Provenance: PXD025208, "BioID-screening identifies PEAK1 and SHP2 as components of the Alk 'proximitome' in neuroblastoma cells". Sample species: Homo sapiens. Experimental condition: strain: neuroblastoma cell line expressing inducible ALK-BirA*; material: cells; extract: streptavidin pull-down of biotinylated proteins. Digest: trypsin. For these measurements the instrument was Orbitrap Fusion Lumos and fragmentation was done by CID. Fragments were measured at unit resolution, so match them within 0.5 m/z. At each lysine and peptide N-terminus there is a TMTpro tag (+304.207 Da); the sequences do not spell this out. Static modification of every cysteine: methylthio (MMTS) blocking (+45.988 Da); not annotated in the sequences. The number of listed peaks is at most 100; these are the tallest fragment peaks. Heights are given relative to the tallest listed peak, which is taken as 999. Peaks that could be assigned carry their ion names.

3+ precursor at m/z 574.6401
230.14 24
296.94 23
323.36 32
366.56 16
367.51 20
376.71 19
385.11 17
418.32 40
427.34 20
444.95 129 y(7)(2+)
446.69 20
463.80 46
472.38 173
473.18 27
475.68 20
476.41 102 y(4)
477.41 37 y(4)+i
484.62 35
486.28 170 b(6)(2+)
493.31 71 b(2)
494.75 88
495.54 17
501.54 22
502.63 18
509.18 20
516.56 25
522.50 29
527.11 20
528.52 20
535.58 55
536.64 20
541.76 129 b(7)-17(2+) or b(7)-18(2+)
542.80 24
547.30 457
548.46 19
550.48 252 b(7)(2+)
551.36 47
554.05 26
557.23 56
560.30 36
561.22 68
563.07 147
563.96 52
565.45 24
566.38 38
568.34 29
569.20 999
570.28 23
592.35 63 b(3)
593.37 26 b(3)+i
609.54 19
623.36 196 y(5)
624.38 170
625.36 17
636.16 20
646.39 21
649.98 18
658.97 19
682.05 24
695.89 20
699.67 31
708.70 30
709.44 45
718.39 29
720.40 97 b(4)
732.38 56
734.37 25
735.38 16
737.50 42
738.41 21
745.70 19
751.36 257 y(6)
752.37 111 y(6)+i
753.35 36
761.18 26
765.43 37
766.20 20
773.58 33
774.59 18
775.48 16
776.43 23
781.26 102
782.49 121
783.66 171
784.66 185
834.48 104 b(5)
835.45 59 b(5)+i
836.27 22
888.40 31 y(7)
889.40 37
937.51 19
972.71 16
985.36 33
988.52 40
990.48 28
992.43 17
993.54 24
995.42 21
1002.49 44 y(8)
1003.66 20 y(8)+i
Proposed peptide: GMVQNHQFSTLR (high, 98%)
Elemental formula: C68[13C]7H121N21[15N]2O21S | Precursor error: -1.1 ppm | Explained intensity: 29% | Protein: A-kinase anchor protein 17A (AKAP17A, Q02040) | Protein positions: 57-68 | Residues whose order the peaks leave open: G1-M2, S9-R12